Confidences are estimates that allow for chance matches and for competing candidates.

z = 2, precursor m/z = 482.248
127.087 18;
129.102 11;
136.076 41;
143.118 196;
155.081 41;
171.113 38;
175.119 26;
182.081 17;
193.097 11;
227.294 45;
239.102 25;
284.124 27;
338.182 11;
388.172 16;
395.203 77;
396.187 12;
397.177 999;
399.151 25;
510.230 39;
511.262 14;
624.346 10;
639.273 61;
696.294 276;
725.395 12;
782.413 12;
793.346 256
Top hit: ARPGEITGY (moderate, 80%)
Observed mass: 962.481 Da
Fragment ions:
* 136.076 = immonium Y
* 182.081 = y1
* 239.102 = y2
* 511.262 = b5
* 624.346 = b6
* 725.395 = b7
* 782.413 = b8

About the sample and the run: The biological material was derived from Homo sapiens. Protein cleavage by trypsin. Acquisition details: instrument Orbitrap Exploris 480, fragmentation HCD.